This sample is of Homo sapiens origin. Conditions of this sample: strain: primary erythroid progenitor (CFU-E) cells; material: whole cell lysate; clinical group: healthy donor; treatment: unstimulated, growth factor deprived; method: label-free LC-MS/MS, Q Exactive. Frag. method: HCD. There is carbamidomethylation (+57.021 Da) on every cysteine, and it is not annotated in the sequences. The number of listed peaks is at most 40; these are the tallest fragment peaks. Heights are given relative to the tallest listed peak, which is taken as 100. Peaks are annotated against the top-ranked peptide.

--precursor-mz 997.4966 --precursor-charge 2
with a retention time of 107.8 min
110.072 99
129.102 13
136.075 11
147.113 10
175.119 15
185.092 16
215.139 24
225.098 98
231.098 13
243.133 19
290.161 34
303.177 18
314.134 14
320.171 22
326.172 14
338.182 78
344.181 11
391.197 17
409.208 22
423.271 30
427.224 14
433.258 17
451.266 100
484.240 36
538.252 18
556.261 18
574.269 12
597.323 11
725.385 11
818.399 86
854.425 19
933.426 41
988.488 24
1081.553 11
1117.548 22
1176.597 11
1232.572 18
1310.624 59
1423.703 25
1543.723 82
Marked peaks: 110.072 [imm. H]; 175.119 [y1]; 225.098 [b2]; 303.177 [y2]; 320.171 [b3-H2O]; 338.182 [b3]; 423.271 [a4]; 433.258 [b4-H2O]; 451.266 [b4]; 818.399 [y7]; 933.426 [y8]; 988.488 [prec-H2O++]; 1117.548 [y10]; 1176.597 [b11]; 1232.572 [y11]; 1543.723 [y14]
Suggested sequence: HSLLPVDDAIN[Deamidated]GLSEEQR - 99%
Formula: C84H136N24O32
Theoretical neutral mass: 1992.9752 Da
Precursor error: +1.7 ppm
Matched intensity: 63%
Species: Homo sapiens
Measured neutral mass: 1992.979 Da
Residues the ladder does not order: H1-S2, P5-D7, A9-I10, G12-E16